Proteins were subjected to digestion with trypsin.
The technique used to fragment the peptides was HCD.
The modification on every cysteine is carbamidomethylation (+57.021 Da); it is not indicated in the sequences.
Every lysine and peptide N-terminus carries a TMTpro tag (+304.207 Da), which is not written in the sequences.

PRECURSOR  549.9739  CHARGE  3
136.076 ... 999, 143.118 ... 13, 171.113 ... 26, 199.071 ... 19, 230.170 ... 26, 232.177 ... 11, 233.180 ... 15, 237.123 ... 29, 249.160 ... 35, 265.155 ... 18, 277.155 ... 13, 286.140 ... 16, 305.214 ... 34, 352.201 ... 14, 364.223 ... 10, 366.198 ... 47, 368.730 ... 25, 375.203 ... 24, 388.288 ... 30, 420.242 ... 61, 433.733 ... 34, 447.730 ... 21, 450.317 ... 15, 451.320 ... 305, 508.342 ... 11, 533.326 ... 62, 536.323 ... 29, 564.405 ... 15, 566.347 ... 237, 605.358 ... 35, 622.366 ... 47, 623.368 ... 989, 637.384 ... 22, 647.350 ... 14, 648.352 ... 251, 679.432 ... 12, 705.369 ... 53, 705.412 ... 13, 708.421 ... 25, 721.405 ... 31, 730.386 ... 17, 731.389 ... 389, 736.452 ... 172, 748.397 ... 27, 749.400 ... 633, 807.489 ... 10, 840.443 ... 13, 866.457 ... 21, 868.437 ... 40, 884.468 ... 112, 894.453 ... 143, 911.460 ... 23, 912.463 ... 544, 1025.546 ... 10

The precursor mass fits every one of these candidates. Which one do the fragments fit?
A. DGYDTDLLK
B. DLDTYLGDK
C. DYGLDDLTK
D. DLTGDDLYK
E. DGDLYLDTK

Chosen: B (DLDTYLGDK). Match counts for b and y ions: 3 for A, 11 for B, 3 for C, 3 for D and 4 for E.

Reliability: very strong
Assigned peaks:
immonium Y 136.076
LG-CO internal 143.118
LG internal 171.113
YL-CO internal 249.160
YL internal 277.155
LGD internal 286.140
cleaved tag 305.214
y4++ 368.730
b1 420.242
y1 451.320
b2 533.326
y2 566.347
y3-H2O 605.358
y3 623.368
b3 648.352
a4 721.405
b4-H2O 731.389
y4 736.452
b4 749.400
a5 884.468
b5-H2O 894.453
b5 912.463
b6 1025.546